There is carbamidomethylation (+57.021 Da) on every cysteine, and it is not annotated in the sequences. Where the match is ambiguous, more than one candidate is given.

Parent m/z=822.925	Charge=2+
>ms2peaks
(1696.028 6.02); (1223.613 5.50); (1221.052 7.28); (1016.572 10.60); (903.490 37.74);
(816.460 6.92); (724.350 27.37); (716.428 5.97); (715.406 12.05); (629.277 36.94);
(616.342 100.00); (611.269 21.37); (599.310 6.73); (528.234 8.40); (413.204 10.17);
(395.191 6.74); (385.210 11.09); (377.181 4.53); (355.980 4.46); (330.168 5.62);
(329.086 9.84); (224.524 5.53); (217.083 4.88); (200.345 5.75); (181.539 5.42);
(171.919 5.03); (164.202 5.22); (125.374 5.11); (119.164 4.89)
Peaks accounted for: 217.083 -> int DT; 330.168 -> int TLD; 385.210 -> a4; 395.191 -> b4-H2O; 413.204 -> b4; 528.234 -> b5; 599.310 -> y6-NH3; 611.269 -> b6-H2O; 616.342 -> y6; 629.277 -> b6; 715.406 -> y7; 724.350 -> b7-H2O; 816.460 -> y8; 903.490 -> y9; 1016.572 -> y10
Possible identities:
* (pyro)-QSTLDTLSTVPLSSGR [good, 90%]
Calculated mass: 1643.8366 Da | Matched intensity: 79% | Bonds covered: 7 of 15 | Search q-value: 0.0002 | Precursor neutral mass: 1643.835 Da

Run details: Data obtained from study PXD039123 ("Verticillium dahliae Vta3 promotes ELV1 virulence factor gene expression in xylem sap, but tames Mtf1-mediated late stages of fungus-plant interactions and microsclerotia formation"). Organism of origin: Verticillium dahliae JR2. The sample: strain: JR2; material: mycelium; medium: potato dextrose medium; time: 5 days growth; extract: GFP-Trap pull-down eluate. Digestion was done with trypsin. Instrument of acquisition: Q Exactive HF. These are deconvoluted peaks, so an ion of higher charge, the precursor included, can appear at its 1+ m/z.